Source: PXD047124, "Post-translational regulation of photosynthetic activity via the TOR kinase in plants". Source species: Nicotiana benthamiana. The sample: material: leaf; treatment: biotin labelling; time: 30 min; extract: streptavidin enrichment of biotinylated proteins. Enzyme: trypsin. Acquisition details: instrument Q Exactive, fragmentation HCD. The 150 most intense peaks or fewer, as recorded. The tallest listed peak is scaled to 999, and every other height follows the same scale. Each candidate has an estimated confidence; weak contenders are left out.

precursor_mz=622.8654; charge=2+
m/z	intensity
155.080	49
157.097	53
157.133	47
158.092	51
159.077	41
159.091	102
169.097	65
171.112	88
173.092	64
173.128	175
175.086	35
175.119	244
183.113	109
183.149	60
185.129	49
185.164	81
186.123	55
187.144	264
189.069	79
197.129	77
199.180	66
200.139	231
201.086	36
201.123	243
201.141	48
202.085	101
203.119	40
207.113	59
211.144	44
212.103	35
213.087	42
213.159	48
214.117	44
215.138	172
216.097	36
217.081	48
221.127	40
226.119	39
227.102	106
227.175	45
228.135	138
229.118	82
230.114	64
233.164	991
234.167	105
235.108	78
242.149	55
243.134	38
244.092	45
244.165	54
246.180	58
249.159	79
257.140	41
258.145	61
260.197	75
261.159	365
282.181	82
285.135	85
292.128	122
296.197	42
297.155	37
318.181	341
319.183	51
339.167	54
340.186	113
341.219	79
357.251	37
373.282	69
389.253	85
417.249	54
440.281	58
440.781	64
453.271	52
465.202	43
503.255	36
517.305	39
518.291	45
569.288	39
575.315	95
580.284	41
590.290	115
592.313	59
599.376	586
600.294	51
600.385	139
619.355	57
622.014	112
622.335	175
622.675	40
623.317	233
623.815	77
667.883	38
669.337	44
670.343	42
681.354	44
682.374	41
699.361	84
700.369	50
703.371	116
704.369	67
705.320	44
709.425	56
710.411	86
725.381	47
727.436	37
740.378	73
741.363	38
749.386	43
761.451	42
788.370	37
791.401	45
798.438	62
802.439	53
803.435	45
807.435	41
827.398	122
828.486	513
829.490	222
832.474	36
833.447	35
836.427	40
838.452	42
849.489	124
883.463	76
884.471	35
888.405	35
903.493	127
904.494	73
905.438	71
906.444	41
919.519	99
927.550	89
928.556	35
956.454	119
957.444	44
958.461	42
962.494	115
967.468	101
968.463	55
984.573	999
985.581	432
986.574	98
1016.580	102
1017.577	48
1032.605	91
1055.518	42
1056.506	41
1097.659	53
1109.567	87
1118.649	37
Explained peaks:
260.197: y2
373.282: y3
599.376: y5
727.436: y6
828.486: y7
927.550: y8
984.573: y9
1097.659: y10
261.159: b2
318.181: b3
417.249: b4
709.425: y6-H2O
710.411: y6-NH3
233.164: a2
389.253: a4
258.145: internal-GVT
340.186: internal-PEL
453.271: internal-PELL
234.167: a2+i
319.183: b3+i
600.385: y5+i
829.490: y7+i
928.556: y8+i
985.581: y9+i
Call: FLGVTQPELLK
Assignment confidence: possible
Next best: FLGVTQPEILK [possible]